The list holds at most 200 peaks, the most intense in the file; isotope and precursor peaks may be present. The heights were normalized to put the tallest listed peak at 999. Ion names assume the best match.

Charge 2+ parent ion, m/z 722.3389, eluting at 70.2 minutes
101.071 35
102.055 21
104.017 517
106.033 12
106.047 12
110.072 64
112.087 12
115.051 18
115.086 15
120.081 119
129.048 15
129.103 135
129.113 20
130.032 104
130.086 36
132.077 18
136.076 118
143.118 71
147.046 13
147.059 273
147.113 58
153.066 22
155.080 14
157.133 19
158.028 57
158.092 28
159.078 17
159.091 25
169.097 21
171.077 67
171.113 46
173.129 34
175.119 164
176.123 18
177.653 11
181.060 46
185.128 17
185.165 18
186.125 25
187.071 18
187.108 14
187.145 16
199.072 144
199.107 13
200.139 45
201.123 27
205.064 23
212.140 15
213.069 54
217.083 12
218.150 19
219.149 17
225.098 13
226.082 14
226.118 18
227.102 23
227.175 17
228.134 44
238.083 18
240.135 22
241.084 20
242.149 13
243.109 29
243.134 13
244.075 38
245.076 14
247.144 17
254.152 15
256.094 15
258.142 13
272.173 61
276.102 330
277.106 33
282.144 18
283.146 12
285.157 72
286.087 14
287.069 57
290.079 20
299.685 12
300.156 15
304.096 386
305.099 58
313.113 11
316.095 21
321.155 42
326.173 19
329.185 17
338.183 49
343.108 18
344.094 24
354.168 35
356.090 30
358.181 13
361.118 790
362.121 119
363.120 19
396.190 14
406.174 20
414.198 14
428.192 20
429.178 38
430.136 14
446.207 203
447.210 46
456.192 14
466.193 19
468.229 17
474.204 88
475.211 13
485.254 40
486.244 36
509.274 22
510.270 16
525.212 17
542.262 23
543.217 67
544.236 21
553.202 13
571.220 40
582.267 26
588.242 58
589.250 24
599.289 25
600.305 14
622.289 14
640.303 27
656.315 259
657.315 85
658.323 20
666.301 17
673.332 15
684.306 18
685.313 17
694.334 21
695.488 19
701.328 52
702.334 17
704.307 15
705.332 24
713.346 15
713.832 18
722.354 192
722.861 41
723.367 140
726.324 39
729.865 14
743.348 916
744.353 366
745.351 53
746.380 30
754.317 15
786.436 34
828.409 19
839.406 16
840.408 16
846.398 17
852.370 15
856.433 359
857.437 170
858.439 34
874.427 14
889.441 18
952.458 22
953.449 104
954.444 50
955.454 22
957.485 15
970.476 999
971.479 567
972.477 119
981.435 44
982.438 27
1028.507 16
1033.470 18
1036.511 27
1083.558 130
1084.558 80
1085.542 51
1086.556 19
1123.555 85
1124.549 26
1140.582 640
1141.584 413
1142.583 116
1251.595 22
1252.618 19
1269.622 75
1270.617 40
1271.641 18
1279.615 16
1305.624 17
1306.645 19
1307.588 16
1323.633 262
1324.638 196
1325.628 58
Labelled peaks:
175.119,y1
338.183,y2
485.254,y3
599.289,y4
656.315,y5
743.348,y6
856.433,y7
970.476,y8
1083.558,y9
1140.582,y10
1269.622,y11
304.096,b2
361.118,b3
474.204,b4
588.242,b5
701.328,b6
158.092,y1-NH3
321.155,y2-NH3
468.229,y3-NH3
582.267,y4-NH3
726.324,y6-NH3
839.406,y7-NH3
952.458,y8-H2O
953.449,y8-NH3
1123.555,y10-NH3
286.087,b2-H2O
343.108,b3-H2O
456.192,b4-H2O
571.220,b5-NH3
684.306,b6-NH3
147.059,a1
276.102,a2
446.207,a4
673.332,a6
143.118,int(GI-CO)
159.078,int(EG-CO)
171.113,int(GI)
173.129,int(IS-CO)
187.071,int(EG)
200.139,int(IN-CO)
201.123,int(IS)
228.134,int(IN)
282.144,int(EGI-H2O)
285.157,int(GIN)
300.156,int(EGI)
406.174,int(SGNF)
414.198,int(EGIN)
102.055,E immonium
112.087,R-NH3 immonium
120.081,F immonium
129.113,R immonium
136.076,Y immonium
176.123,y1 isotope
277.106,a2 isotope
305.099,b2 isotope
362.121,b3 isotope
447.210,a4 isotope
475.211,b4 isotope
589.250,b5 isotope
657.315,y5 isotope
658.323,y5 2nd isotope
702.334,b6 isotope
744.353,y6 isotope
745.351,y6 2nd isotope
840.408,y7-NH3 isotope
857.437,y7 isotope
858.439,y7 2nd isotope
954.444,y8-NH3 isotope
955.454,y8-NH3 2nd isotope
971.479,y8 isotope
972.477,y8 2nd isotope
1084.558,y9 isotope
1124.549,y10-NH3 isotope
1141.584,y10 isotope
1142.583,y10 2nd isotope
1270.617,y11 isotope
Proposed sequence: C(pam)EGINISGNFYR
Probability: 90%
Alternatives: n/a
Cleavages seen: 11 of 11 | Protein: Large ribosomal subunit protein uL13 (RPL13A, P40429) | Residues: 38-49 | Taxon: Homo sapiens

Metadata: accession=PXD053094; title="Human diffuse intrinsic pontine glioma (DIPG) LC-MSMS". Source organism: Homo sapiens. Recorded for this sample: material: anti-Flag immunoprecipitate from whole-cell lysate; extract: Flag affinity pull-down, SDS-PAGE gel bands. The digestion used trypsin. Fragment spectra were generated by HCD and measured on Q Exactive HF.